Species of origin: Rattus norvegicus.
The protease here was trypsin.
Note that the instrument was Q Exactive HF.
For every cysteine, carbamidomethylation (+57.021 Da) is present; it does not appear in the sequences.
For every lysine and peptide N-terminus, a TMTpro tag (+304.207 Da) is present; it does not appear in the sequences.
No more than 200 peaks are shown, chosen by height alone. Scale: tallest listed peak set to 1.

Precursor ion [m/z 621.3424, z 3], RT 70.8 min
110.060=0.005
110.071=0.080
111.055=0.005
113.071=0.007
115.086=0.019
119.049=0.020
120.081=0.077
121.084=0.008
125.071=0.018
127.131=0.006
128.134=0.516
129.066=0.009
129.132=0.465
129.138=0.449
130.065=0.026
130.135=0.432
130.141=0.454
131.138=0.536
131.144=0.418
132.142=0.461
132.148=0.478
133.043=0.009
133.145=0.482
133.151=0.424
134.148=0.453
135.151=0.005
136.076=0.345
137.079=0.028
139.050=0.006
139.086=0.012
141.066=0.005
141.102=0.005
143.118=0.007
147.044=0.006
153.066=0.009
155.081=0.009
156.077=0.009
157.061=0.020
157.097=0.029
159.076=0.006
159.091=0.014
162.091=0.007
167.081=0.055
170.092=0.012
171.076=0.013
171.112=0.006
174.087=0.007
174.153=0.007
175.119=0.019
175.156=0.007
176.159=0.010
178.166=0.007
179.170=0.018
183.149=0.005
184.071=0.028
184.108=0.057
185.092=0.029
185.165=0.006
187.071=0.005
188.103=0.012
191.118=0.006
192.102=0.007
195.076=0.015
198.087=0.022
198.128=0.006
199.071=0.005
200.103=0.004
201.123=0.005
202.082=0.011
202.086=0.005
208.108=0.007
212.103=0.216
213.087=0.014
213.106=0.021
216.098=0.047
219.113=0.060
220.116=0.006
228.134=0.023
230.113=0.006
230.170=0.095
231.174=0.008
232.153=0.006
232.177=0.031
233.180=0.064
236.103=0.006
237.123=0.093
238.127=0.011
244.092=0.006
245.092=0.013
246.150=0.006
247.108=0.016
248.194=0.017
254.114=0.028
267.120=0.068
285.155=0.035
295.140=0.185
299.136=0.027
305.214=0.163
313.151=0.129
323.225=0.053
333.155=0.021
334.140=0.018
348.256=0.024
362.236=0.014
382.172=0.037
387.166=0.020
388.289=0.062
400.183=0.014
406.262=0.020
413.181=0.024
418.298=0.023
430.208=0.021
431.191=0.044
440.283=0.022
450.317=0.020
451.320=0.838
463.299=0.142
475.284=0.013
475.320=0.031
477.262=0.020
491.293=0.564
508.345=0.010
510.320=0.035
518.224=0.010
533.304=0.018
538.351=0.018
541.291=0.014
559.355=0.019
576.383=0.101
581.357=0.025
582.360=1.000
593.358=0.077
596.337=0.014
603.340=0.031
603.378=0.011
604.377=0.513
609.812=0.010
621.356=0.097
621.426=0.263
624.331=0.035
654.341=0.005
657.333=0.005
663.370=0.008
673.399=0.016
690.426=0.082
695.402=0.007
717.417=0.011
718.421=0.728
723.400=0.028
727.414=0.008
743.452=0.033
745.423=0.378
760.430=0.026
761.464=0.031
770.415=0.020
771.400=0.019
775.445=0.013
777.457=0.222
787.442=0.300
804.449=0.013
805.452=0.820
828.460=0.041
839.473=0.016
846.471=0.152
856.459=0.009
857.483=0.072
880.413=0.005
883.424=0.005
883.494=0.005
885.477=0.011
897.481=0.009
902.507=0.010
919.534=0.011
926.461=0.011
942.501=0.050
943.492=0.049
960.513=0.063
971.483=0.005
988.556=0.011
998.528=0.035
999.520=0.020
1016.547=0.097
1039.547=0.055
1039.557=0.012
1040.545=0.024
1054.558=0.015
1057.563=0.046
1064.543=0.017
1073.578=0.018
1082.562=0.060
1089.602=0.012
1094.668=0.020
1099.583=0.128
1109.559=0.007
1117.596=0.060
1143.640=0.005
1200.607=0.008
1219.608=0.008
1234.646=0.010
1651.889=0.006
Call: WLNSPNTYMK
Confidence: confident, 99%
Formula: C73[13C]14H134N16[15N]4O22S
Monoisotopic mass: 1861.0053 Da
Error: +0.0 ppm
Share of listed intensity explained: 82%
Bond coverage: 9 of 9
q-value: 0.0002
Organism: Rattus norvegicus
Peaks accounted for:
451.320  y1
582.360  y2
745.423  y3
846.471  y4
960.513  y5
1057.563  y6
491.293  b1
604.377  b2
718.421  b3
805.452  b4
902.507  b5
1016.547  b6
1117.596  b7
727.414  y3-H2O
828.460  y4-H2O
942.501  y5-H2O
943.492  y5-NH3
1039.547  y6-H2O
787.442  b4-H2O
885.477  b5-NH3
998.528  b6-H2O
1099.583  b7-H2O
463.299  a1
576.383  a2
690.426  a3
777.457  a4
988.556  a6
1089.602  a7
157.097  SP-CO internal
167.081  SP-H2O internal
174.087  NS-CO internal
184.071  NS-H2O internal
184.108  PN-CO internal
185.092  SP internal
188.103  NT-CO internal
198.087  NT-H2O internal
202.082  NS internal
212.103  PN internal
216.098  NT internal
228.134  LN internal
295.140  PNT-H2O internal
299.136  NSP internal
313.151  PNT internal
400.183  SPNT internal
136.076  imm Y
159.091  imm W
305.214  tag ion
127.131  reporter ion
128.134  reporter ion
129.132  reporter ion
129.138  reporter ion
130.135  reporter ion
130.141  reporter ion
131.138  reporter ion
131.144  reporter ion
132.142  reporter ion
132.148  reporter ion
133.145  reporter ion
133.151  reporter ion
134.148  reporter ion
135.151  reporter ion
137.079  imm Y M+1
213.106  PN internal M+1
1040.545  y6-H2O M+1